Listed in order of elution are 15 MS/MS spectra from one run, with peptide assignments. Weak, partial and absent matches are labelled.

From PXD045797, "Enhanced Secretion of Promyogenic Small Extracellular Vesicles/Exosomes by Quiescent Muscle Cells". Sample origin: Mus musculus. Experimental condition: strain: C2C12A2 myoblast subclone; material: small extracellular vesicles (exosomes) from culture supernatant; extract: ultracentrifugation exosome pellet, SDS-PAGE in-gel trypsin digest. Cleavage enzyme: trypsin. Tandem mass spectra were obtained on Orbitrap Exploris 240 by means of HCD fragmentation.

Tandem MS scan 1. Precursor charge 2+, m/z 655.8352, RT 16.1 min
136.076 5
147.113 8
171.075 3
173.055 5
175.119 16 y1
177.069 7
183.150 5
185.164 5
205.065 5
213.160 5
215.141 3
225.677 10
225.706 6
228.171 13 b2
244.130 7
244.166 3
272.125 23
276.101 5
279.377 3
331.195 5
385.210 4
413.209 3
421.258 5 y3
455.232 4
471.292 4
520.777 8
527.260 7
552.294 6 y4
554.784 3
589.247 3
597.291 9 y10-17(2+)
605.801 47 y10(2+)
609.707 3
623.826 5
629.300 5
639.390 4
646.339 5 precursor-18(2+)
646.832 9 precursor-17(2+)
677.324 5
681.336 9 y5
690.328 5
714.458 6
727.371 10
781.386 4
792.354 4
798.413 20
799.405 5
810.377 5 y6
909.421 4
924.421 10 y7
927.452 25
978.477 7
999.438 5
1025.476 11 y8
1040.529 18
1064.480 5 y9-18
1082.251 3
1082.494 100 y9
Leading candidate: VKGTNEEMVFR picked at isotope +1
Probability: 99%
Also possible: none
Mods: none; Molecular formula: C56H92N16O18S; Explained intensity: 46%; Taxon: Mus musculus

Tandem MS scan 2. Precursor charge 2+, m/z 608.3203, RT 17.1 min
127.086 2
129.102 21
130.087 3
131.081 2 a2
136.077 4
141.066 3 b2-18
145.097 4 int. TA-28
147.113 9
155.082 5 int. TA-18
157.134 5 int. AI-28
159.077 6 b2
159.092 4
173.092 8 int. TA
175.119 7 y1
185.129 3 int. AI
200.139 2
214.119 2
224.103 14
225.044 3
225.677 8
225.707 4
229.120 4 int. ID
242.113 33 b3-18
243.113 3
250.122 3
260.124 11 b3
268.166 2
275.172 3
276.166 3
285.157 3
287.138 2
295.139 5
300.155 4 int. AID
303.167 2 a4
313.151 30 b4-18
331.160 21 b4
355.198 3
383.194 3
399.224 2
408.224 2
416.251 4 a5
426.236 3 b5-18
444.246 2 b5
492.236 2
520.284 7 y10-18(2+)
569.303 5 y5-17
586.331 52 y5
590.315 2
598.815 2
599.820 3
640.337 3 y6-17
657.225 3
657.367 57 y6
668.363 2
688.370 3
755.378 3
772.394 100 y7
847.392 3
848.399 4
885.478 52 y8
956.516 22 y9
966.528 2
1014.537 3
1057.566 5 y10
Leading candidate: ASTAIDAPSNLR
Probability: 99%
Also possible: none
Mods: none; Molecular formula: C50H86N16O19; Explained intensity: 77%; Taxon: Mus musculus

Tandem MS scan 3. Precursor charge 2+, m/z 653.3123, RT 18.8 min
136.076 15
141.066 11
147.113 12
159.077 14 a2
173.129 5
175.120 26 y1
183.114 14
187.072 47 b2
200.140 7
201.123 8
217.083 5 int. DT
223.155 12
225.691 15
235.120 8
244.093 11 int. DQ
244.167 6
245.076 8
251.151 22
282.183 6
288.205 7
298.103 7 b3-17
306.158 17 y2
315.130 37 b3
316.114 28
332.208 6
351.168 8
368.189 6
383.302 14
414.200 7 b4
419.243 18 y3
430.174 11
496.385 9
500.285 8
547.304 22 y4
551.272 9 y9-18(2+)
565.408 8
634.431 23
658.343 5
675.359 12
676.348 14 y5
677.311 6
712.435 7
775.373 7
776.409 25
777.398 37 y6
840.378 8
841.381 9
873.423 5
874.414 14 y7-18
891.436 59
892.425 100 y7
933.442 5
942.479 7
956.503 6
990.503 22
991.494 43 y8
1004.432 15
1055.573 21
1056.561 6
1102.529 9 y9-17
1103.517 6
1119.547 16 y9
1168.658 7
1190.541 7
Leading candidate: ADQVDTQ(deam)QLMR
Probability: 90%
Also possible: none
Mods: deamidation on Q7; Molecular formula: C52H88N16O21S; Explained intensity: 47%; Taxon: Mus musculus

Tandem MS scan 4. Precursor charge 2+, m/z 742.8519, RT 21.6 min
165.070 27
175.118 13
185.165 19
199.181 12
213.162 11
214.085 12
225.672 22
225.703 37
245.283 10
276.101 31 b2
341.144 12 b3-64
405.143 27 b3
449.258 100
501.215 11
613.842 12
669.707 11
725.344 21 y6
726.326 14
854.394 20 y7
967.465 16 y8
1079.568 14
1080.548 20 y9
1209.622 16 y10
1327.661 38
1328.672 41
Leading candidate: M(ox)QELLQ(deam)TQDFSK
Probability: 55%
Also possible: M(ox)QELLQTQ(deam)DFSK (30%)

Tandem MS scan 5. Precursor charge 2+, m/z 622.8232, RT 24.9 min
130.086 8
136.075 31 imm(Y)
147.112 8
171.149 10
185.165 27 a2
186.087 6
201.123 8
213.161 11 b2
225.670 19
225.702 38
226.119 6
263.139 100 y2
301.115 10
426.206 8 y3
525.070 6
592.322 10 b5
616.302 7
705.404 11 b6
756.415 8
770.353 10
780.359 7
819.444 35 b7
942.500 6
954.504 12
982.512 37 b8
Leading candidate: VIQNHLNYPF
Probability: 99%
Also possible: none
Mods: none; Molecular formula: C59H85N15O15; Explained intensity: 62%

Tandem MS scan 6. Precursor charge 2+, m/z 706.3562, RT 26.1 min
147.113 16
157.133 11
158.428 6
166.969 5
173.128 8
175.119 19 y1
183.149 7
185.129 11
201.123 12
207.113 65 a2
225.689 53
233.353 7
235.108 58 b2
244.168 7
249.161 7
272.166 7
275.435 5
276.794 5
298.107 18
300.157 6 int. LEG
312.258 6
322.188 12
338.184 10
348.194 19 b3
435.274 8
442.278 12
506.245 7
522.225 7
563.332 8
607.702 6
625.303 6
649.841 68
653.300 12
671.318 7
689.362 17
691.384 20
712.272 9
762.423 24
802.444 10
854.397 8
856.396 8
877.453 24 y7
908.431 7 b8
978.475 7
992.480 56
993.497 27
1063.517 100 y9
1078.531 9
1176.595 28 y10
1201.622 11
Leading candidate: AYLEGTC(pam)VQSLR picked at isotope +1
Probability: 65%
Also possible: none

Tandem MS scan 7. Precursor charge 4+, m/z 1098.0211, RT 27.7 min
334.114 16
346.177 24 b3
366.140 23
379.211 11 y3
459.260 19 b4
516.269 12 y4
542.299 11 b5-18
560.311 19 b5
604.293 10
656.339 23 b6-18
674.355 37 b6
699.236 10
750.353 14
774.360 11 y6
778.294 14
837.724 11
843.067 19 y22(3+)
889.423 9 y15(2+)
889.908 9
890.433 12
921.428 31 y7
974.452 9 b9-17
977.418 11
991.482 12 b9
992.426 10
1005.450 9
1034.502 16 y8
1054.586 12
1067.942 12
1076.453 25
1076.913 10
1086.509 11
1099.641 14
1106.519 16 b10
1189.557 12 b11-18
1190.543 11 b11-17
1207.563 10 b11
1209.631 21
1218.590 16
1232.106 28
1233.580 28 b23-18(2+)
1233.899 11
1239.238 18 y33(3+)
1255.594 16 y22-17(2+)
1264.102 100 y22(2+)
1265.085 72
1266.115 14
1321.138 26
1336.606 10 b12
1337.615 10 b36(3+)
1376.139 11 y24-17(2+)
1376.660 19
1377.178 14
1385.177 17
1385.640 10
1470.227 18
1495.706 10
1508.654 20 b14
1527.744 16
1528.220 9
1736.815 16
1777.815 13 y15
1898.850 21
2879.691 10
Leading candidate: TPFITNPGYDTEN(deam)GIQLPGTTHQQPSVGQQM(ox)IFEEHGFR
Probability: 35%
Also possible: TPFITNPGYDTENGIQLPGTTHQQPSVGQQM(ox)IFEEHGFR picked at isotope +1 (30%); TPFITNPGYDTENGIQ(deam)LPGTTHQQPSVGQQM(ox)IFEEHGFR (10%)

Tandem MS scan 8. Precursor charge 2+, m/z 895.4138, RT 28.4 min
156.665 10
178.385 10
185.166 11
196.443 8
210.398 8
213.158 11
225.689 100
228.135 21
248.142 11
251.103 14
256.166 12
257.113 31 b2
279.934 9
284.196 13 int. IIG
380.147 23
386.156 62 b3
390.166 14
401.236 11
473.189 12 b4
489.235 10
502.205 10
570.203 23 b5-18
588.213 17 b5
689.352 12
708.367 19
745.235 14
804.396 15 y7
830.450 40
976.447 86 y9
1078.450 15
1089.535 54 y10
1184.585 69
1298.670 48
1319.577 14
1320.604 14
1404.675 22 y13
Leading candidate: (fo)-DLESDIIGDTSGHFQK
Probability: 35%
Also possible: none

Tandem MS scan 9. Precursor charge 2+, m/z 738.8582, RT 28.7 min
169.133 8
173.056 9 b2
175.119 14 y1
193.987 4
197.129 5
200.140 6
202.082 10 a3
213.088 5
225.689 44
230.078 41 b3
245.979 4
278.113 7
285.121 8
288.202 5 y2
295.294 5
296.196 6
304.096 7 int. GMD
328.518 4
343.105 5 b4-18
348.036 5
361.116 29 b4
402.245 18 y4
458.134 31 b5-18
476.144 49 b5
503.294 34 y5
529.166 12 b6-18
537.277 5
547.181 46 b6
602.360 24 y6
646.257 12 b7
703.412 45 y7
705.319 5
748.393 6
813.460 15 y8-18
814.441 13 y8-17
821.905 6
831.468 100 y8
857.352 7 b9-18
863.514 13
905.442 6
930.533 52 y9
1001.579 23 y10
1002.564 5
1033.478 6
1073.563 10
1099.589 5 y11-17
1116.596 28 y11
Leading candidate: (fo)-SGGMDAVQTVTGGLR
Probability: 90%
Also possible: none
Mods: formylation on the N-terminus; Molecular formula: C59H101N19O23S; Explained intensity: 79%; Taxon: Mus musculus

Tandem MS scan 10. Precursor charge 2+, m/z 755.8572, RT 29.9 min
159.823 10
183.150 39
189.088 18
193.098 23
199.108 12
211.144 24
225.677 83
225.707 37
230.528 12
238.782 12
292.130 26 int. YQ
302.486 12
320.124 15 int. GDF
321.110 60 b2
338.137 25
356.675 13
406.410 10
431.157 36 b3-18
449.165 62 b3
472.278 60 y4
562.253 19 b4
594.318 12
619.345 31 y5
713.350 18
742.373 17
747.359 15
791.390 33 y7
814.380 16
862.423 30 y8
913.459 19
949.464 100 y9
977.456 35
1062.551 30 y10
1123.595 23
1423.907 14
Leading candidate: (fo)-EYQISAGDFPEVK
Probability: 90%
Also possible: none
Mods: formylation on the N-terminus; Molecular formula: C68H99N15O24; Explained intensity: 50%; Taxon: Mus musculus

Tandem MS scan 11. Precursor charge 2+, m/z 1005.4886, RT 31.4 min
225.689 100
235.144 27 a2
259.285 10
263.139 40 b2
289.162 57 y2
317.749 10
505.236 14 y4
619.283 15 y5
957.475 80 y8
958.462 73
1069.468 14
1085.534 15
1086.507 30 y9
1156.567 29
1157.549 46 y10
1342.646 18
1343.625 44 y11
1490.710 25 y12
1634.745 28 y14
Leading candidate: VYIGSFWAQ(deam)PLQNTDNR
Probability: 55%
Also possible: VYIGSFWAQPLQ(deam)NTDNR (30%); VYIGSFWAQPLQN(deam)TDNR (10%)
Taxon: Mus musculus

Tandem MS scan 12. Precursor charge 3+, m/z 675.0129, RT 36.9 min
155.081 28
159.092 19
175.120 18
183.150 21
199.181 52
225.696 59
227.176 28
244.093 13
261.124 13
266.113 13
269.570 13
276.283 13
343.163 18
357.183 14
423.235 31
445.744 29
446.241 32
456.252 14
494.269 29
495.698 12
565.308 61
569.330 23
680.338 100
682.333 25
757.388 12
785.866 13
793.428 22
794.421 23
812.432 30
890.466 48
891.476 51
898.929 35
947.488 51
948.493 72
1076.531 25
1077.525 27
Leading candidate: no reliable match

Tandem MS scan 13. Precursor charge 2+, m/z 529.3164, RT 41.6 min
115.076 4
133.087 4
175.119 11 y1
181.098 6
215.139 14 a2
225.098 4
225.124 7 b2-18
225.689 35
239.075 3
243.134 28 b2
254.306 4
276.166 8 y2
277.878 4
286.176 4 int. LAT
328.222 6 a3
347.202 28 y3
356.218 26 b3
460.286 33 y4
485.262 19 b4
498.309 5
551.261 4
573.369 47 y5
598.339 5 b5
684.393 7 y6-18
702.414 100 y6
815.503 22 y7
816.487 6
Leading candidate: (fo)-TLIEILATR
Probability: 90%
Also possible: none
Mods: formylation on the N-terminus; Molecular formula: C47H84N12O15; Explained intensity: 83%

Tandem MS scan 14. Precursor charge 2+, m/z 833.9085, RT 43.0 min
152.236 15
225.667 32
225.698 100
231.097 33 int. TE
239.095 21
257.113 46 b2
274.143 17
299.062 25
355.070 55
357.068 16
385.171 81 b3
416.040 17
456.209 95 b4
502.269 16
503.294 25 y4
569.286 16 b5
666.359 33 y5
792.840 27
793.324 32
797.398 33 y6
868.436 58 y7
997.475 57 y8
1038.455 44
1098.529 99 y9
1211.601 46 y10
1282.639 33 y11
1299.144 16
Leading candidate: (fo)-DLQALTEAMYTNLR
Probability: 85%
Also possible: none
Mods: formylation on the N-terminus; Molecular formula: C71H115N19O25S; Explained intensity: 60%; Taxon: Mus musculus

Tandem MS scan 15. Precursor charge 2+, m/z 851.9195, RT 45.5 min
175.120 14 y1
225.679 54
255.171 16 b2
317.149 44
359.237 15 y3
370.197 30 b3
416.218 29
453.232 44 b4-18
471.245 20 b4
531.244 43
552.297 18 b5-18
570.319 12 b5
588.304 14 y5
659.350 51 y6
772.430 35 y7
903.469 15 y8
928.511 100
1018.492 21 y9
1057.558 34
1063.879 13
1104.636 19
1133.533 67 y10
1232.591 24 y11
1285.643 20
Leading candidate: (fo)-LLDTVDDMLANDIAR
Probability: 90%
Also possible: none
Mods: formylation on the N-terminus; Molecular formula: C71H119N19O27S; Explained intensity: 53%; Taxon: Mus musculus